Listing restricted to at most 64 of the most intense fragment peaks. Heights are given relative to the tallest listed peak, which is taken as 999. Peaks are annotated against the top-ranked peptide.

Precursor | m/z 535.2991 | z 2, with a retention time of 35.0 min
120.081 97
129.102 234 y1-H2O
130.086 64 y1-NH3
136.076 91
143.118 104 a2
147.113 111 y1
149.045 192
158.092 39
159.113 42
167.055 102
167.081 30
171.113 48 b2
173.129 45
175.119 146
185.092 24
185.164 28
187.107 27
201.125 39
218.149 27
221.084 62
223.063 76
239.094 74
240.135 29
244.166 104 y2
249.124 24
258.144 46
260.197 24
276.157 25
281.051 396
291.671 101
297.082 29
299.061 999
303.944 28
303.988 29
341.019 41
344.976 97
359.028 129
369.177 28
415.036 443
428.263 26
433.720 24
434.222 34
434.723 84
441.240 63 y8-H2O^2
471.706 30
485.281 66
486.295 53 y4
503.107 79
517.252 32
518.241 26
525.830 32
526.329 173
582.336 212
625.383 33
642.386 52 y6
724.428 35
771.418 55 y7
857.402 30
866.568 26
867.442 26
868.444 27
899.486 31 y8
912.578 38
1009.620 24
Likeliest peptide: GLQEGVELPK
Certainty: fairly confident, 90%
Theoretical neutral mass: 1068.5815 Da
Matched intensity: 16%
Protein: NF-kappa-B inhibitor-interacting Ras-like protein 1 (NKIRAS1, Q9NYS0)
Organism: Homo sapiens
Measured neutral mass: 1068.584 Da
Order not shown by the fragments: G1-L2, G5-V6, E7-L8

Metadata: Sample source (organism): Homo sapiens. Sample conditions: strain: RD cell line; EV-A71 strain H; material: cells; medium: DMEM with 2% FBS; treatment: EV-A71 infection + Pien Tze Huang; dose: 20 µg/mL Pien Tze Huang; MOI 0.01; time: 24 h. Enzyme: trypsin. How were the spectra acquired? On Q Exactive HF, using HCD.